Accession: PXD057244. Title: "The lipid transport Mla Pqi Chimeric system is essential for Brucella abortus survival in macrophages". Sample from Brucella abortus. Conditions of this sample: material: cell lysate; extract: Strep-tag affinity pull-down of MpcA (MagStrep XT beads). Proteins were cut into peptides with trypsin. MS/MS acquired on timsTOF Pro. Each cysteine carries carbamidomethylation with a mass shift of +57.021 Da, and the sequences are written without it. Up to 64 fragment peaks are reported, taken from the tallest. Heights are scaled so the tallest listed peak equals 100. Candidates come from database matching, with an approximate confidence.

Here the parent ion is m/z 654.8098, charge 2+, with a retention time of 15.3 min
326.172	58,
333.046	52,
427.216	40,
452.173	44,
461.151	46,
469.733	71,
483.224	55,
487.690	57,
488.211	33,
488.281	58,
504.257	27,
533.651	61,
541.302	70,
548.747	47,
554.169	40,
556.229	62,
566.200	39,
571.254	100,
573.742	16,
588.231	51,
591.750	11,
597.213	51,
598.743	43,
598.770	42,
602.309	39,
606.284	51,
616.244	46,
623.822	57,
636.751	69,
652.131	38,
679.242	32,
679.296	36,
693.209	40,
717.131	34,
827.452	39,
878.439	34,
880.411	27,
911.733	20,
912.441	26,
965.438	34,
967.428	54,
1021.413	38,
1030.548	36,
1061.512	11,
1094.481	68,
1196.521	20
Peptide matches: {"LTESEM[+15.9949]NEALR": 0.90}
Mass error: +1.8 ppm | Explained intensity: 15% | Backbone bonds with an ion: 4 of 10 | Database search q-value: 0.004 | Protein match: Putative pterin-4-alpha-carbinolamine dehydratase (BruAb1_0080, Q57FT6) | Location: 6-16 | Protein's organism: Brucella abortus | Measured neutral mass: 1307.605 Da | Order not fixed by the main ion series: L1-T2, S4-N7, E8-A9, L10-R11
Labelled peaks:
b3-H2O	326.172
y8(2+)	483.224
y4	488.281
y8	965.438
b9	1021.413
y9	1094.481